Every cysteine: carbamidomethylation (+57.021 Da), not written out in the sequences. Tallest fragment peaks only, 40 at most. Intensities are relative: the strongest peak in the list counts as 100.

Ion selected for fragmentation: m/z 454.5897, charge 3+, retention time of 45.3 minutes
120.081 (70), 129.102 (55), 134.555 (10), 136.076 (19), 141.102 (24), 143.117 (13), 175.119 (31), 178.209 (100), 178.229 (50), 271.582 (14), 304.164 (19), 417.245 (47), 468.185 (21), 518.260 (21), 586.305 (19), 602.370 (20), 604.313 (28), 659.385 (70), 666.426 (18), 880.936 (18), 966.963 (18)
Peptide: KFAADAVK[GG]LER (99%)
Molecular formula: C60H100N18O18 | Theoretical neutral mass: 1360.7463 Da | Backbone bonds with an ion: 5 of 10 | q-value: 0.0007 | Order not fixed by the main ion series: K1-A6
Peak annotations: 175.119 [y1+] | 304.164 [y2+] | 417.245 [y3+] | 659.385 [y4+] | 604.313 [b6+] | 586.305 [b6-H2O+] | 120.081 [immonium F]

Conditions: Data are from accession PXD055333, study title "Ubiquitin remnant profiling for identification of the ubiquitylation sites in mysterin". The sample was sourced from Homo sapiens. The sample: strain: HEK293T; material: cells; genotype: mysterin RING finger and RZ finger mutant (H4014N/H4509A) overexpression; extract: K-ε-GG ubiquitin remnant peptide enrichment. The peptides come from proteins digested with trypsin. Acquisition details: instrument Orbitrap Fusion Lumos, fragmentation HCD.